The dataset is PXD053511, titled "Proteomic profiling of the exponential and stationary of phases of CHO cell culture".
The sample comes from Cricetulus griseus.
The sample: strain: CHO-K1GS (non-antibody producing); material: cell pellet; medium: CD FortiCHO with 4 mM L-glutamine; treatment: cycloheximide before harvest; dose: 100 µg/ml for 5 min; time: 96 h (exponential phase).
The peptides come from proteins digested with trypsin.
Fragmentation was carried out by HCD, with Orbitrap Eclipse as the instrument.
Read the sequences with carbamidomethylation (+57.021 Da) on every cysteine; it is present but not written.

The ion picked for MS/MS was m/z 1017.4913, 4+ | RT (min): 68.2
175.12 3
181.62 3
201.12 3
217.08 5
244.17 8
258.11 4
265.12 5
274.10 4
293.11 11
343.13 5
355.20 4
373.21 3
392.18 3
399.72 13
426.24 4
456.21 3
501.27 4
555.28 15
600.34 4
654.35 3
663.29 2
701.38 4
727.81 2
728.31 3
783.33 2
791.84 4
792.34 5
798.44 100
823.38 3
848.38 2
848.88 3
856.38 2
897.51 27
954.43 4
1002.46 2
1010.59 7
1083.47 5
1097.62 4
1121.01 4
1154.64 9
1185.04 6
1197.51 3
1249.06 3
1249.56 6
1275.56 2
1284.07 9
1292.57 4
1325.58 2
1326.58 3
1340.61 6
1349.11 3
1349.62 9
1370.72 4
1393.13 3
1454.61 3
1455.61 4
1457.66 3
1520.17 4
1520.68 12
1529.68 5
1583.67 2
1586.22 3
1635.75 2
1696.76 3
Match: YEVSKSEMENQEQIEESKAQESISEGSLVPTVQEPK (0.99)
Mods: none
Elemental formula: C171H276N44O68S
Monoisotopic mass: 4065.9212 Da
Error: +3.7 ppm
Intensity explained: 86%
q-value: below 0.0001
Residues the ladder does not order: Y1-E2, S4-E7, E15-E21, S24-E25, P35-K36
Assigned peaks:
| m/z | ion |
|---|---|
| 201.12 | int(SI) |
| 217.08 | int(SE) |
| 244.17 | y2 |
| 258.11 | int(QE) |
| 265.12 | a2 |
| 274.10 | int(SEG) |
| 293.11 | b2 |
| 355.20 | y3-H2O |
| 373.21 | y3 |
| 392.18 | b3 |
| 399.72 | y7^2 |
| 426.24 | int(PTVQ) |
| 501.27 | y4 |
| 555.28 | int(PTVQE) |
| 600.34 | y5 |
| 663.29 | b11^2 |
| 701.38 | y6 |
| 727.81 | b12^2 |
| 728.31 | b12^2 13C |
| 783.33 | b13-NH3^2 |
| 791.84 | b13^2 |
| 792.34 | b13^2 13C |
| 798.44 | y7 |
| 823.38 | b7 |
| 848.38 | b14^2 |
| 848.88 | b14^2 13C |
| 897.51 | y8 |
| 954.43 | b8 |
| 1010.59 | y9 |
| 1083.47 | b9 |
| 1097.62 | y10 |
| 1154.64 | y11 |
| 1197.51 | b10 |
| 1249.06 | b21^2 |
| 1249.56 | b21^2 13C |
| 1284.07 | b22-NH3^2 |
| 1292.57 | b22^2 |
| 1325.58 | b11 |
| 1326.58 | b11 13C |
| 1340.61 | b23-NH3^2 |
| 1349.11 | b23^2 |
| 1349.62 | b23^2 13C |
| 1370.72 | y13 |
| 1454.61 | b12 |
| 1455.61 | b12 13C |
| 1520.17 | b27-H2O^2 |
| 1520.68 | b27-NH3^2 |